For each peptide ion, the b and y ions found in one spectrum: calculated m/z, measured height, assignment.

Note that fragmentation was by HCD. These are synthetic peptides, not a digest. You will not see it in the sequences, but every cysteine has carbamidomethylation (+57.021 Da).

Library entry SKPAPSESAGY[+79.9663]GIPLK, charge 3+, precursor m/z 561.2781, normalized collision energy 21
[
147.113: 0.07 y1
216.134: 0.35 b2
241.142: 0.01 b5++
260.197: 0.02 y2
284.658: 0.02 b6++
349.179: 0.10 b7++
357.250: 0.50 y3
384.224: 0.07 b4
392.695: 0.15 b8++
414.207: 0.61 y7++
428.214: 0.15 b9++
449.725: 0.39 y8++
456.725: 0.11 b10++
470.334: 0.01 y4
481.277: 0.01 b5
493.241: 0.30 y9++
527.355: 0.27 y5
557.763: 0.04 y10++
568.309: 0.06 b6
578.240: 0.17 b11++
601.279: 0.01 y11++
606.750: 0.14 b12++
649.805: 0.36 y12++
663.292: 0.11 b13++
685.324: 0.02 y13++
697.352: 0.25 b7
733.850: 0.61 y14++
768.361: 0.01 b15++
770.385: 0.20 y6
784.384: 0.19 b8
827.406: 1.00 y7
855.421: 0.19 b9
898.443: 0.20 y8
912.442: 0.03 b10
985.475: 0.18 y9
1212.493: 0.07 b12
]

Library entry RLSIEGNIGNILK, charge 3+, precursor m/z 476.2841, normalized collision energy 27
[
147.113: 0.11 y1
260.197: 0.12 y2
270.192: 0.04 b2
300.179: 0.03 b5++
328.690: 0.02 b6++
329.218: 0.06 y6++
357.224: 0.25 b3
373.281: 0.03 y3
385.711: 0.02 b7++
442.253: 0.04 b8++
470.309: 0.57 b4
487.324: 0.07 y4
544.345: 1.00 y5
584.328: 0.02 b11++
599.351: 0.29 b5
656.373: 0.25 b6
657.429: 0.20 y6
770.416: 0.69 b7
828.494: 0.13 y8
940.521: 0.07 b9
957.536: 0.02 y9
1054.564: 0.02 b10
]

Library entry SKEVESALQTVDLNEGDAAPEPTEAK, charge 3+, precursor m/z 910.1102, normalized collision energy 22
[
147.113: 0.02 y1
216.134: 0.02 b2
218.150: 0.06 y2
345.177: 0.01 b3
347.193: 0.02 y3
386.198: 0.14 y7++
421.716: 0.02 y8++
444.245: 0.03 b4
537.277: 0.03 b10++
545.293: 0.20 y5
573.288: 0.06 b5
586.812: 0.02 b11++
607.780: 0.02 y12++
644.325: 0.08 b12++
660.320: 0.02 b6
664.802: 0.04 y13++
674.336: 0.02 y6
700.867: 0.05 b13++
721.344: 0.04 y14++
731.357: 0.07 b7
757.888: 0.06 b14++
771.388: 1.00 y7
778.857: 0.03 y15++
822.410: 0.19 b15++
828.392: 0.03 y16++
842.425: 0.32 y8
844.441: 0.13 b8
850.921: 0.04 b16++
878.915: 0.06 y17++
908.434: 0.12 b17++
913.463: 0.18 y9
942.945: 0.05 y18++
943.953: 0.15 b18++
972.500: 0.13 b9
979.471: 0.23 b19++
999.487: 0.03 y19++
1028.490: 0.09 y10
1073.547: 0.05 b10
1085.511: 0.28 y11
1092.519: 0.05 b21++
1143.043: 0.01 y22++
1172.616: 0.08 b11
1214.554: 0.08 y12
1256.090: 0.02 b24++
1257.098: 0.02 y24++
1287.643: 0.05 b12
1328.596: 0.08 y13
1400.727: 0.04 b13
1441.681: 0.01 y14
1514.770: 0.02 b14
1556.708: 0.05 y15
1957.935: 0.01 b19
]

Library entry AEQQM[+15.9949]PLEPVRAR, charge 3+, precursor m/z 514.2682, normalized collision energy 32
[
175.119: 0.05 y1
201.087: 0.19 b2
246.156: 0.01 y2
299.693: 0.17 y5++
329.146: 0.05 b3
364.214: 0.08 y6++
420.756: 0.05 y7++
457.204: 0.02 b4
469.283: 1.00 y8++
542.800: 0.28 y9++
598.378: 0.04 y5
606.830: 0.22 y10++
670.859: 0.26 y11++
727.421: 0.02 y6
735.380: 0.02 y12++
937.558: 0.03 y8
]

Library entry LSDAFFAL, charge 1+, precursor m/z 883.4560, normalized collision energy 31
[
132.102: 0.04 y1
201.123: 0.22 b2
203.139: 0.20 y2
316.150: 1.00 b3
350.207: 0.19 y3
387.187: 1.00 b4
497.276: 0.06 y4
534.256: 0.77 b5
681.324: 0.18 b6
752.361: 0.13 b7
]

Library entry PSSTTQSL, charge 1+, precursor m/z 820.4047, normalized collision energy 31
[
185.092: 1.00 b2
272.124: 0.72 b3
347.193: 0.27 y3
373.172: 0.61 b4
474.219: 0.44 b5
602.278: 0.71 b6
689.310: 0.32 b7
]

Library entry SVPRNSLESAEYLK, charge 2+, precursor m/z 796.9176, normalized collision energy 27
[
147.113: 0.42 y1
187.108: 0.09 b2
260.197: 0.38 y2
423.260: 0.40 y3
552.303: 0.05 y4
585.791: 0.39 b11++
667.323: 0.25 b12++
703.867: 0.63 y12++
710.372: 0.30 y6
723.865: 0.05 b13++
883.463: 0.27 b8
970.495: 0.06 b9
1041.532: 0.21 b10
1170.575: 1.00 b11
1333.638: 0.63 b12
1446.722: 0.46 b13
]

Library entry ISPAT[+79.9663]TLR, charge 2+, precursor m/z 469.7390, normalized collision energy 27
[
175.119: 0.02 y1
201.123: 0.14 b2
369.681: 1.00 y6++
389.251: 0.03 y3
413.197: 0.14 y7++
570.265: 0.01 y4
641.302: 0.01 y5
738.355: 0.24 y6
825.387: 0.06 y7
]